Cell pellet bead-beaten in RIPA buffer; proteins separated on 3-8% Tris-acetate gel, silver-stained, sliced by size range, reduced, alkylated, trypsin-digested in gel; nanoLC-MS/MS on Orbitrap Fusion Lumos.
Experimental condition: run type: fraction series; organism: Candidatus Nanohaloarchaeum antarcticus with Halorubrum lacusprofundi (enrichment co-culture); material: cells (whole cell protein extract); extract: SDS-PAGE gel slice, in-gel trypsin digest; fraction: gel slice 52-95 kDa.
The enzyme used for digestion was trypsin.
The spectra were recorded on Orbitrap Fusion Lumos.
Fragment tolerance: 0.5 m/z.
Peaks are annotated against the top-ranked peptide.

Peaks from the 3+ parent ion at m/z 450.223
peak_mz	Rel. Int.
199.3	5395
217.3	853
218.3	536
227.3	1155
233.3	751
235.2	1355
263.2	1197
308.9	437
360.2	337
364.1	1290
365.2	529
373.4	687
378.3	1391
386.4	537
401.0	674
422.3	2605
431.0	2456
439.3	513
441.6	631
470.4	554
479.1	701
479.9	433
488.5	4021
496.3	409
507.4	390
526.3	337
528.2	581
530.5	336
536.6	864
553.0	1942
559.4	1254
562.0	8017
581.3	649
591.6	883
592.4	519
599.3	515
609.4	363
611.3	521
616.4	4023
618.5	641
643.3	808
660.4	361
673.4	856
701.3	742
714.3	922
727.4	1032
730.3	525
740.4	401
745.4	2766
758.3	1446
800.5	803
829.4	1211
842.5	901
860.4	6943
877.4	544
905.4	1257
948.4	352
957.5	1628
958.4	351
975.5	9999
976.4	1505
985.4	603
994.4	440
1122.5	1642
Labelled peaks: 422.3 = y4, 559.4 = y5 +H, 616.4 = y6 +G, 308.9 = y6^2+, 745.4 = y7 +E, 373.4 = y7^2+, 860.4 = y8 +D, 431.0 = y8^2+, 975.5 = y9 +D, 488.5 = y9^2+, 1122.5 = y10 +F, 562.0 = y10^2+, 618.5 = y11^2+ +I, 227.3 = b2 +LI, 599.3 = y6-NH3, 727.4 = y7-H2O, 842.5 = y8-H2O, 957.5 = y9-H2O, 553.0 = y10-H2O^2+, 609.4 = y11-H2O^2+, 199.3 = a2, 958.4 = y9-H2O isotope, 976.4 = y9 isotope
Peptide call: LIFDDEGHGFAK [99%]
Formula: C62H89N15O19
Calculated mass: 1347.6459 Da
Cleavages seen: 8 of 11
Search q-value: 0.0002
Observed mass: 1347.647 Da